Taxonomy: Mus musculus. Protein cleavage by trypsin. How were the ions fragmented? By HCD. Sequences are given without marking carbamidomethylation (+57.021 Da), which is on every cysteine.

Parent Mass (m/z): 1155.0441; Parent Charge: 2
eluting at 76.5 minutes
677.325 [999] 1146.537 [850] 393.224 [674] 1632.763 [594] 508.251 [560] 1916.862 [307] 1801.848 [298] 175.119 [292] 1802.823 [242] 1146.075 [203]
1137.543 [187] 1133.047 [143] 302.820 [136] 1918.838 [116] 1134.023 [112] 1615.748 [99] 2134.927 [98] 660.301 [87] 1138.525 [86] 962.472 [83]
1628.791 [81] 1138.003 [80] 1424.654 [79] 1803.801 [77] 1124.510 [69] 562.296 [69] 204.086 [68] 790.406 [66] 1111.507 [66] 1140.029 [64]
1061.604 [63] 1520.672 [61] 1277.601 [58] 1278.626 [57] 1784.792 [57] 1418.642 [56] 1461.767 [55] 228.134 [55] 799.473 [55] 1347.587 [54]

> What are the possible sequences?
1. REYLDLTASNNFYVDDFAR - 99%

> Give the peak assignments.
175.119 (y1); 393.224 (y3); 508.251 (y4); 562.296 (b4); 660.301 (b5-NH3); 677.325 (b5); 790.406 (b6); 1146.537 (y9); 1277.601 (b11); 1347.587 (y11); 1418.642 (y12); 1424.654 (b12); 1615.748 (y14-NH3); 1632.763 (y14); 1784.792 (b15-NH3); 1801.848 (b15); 1916.862 (b16)

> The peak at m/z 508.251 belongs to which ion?
m/z 508.251 is assigned as y4, that is, the last 4 residues (DFAR), charge 1+.

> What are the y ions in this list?
y1, y3, y4, y9, y11, y12 and y14.